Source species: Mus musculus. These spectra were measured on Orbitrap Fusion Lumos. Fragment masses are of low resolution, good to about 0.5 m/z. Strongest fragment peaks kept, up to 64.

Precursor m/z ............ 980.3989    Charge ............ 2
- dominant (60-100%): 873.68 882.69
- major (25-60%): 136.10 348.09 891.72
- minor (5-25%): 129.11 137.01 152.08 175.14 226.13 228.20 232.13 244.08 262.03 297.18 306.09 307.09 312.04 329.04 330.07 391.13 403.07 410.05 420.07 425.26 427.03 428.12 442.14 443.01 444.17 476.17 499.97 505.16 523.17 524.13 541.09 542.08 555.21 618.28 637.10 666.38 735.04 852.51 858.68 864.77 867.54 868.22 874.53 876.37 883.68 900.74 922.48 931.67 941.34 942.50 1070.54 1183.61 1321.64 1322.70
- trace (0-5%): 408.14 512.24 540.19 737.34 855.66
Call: RAS[+79.9663]QSS[+79.9663]LESSTGPSYSR [0.40] / RAS[+79.9663]QS[+79.9663]SLESSTGPSYSR [0.25] / RASQS[+79.9663]S[+79.9663]LESSTGPSYSR [0.20]
Protein: Regulating synaptic membrane exocytosis protein 2 (Rims2, Q9EQZ7)
Neutral mass: 1958.783 Da
Peak annotations for the leading candidate:
136.10: Y immonium
244.08: y2-H2O
228.20: b2
425.26: y3 or b4-H3PO4
297.18: b3-H3PO4
941.34: y9
175.14: y1
931.67: precursor-H3PO4^2+
505.16: b4-H2O
942.50: y9 isotope
666.38: y6
1183.61: y11
1070.54: y10
129.11: a1
523.17: b4
262.03: y2
408.14: y3-NH3